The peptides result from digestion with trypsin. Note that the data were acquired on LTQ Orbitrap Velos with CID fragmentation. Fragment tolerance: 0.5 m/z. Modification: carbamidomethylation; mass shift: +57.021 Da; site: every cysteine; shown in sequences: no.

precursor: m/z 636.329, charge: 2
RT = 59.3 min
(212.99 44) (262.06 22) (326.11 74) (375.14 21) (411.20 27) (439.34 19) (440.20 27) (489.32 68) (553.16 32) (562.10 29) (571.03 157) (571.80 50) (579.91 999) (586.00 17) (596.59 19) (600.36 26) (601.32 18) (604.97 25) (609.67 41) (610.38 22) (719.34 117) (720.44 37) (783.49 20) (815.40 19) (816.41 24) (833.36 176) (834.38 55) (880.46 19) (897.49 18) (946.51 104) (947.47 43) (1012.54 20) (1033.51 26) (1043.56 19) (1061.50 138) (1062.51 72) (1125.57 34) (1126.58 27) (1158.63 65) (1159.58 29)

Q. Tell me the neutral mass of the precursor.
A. Result 1270.643 Da; calc: (m/z − 1.00728) × 2.

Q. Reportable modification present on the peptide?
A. No, nothing to report.

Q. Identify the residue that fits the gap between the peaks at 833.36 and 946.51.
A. The spacing comes out at 113.15. That corresponds to leucine or isoleucine (L/I), residue mass 113.08.

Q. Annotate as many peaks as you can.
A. 262.06: y_2; 375.14: y_3; 489.32: y_4; 719.34: y_6; 833.36: y_7; 946.51: y_8; 1061.50: y_9; 1158.63: y_10; 579.91: y_10 2+; 326.11: b_3; 439.34: b_4; 553.16: b_5; 897.49: b_8; 1125.57: b_10; 600.36: y_5-H2O; 815.40: y_7-H2O; 816.41: y_7-NH3; 571.03: y_10-H2O 2+; 411.20: a_4; 720.44: y_6 13C; 834.38: y_7 13C; 947.47: y_8 13C; 1062.51: y_9 13C; 1126.58: b_10 13C; 1159.58: y_10 13C

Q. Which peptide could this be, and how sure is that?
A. LPDLNTENLDK
Confidence: 99%

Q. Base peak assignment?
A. m/z 579.91 is identified as y_10 2+, representing the last 10 residues (PDLNTENLDK), charge 2+.

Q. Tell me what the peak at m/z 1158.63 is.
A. The peak at m/z 1158.63 belongs to y_10, i.e. the last 10 residues (PDLNTENLDK), charge 1+.

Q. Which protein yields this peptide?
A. Large ribosomal subunit protein uL11 (rplK, Q600J6, Mesomycoplasma hyopneumoniae), residues 110 to 120.

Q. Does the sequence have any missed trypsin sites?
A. There are none.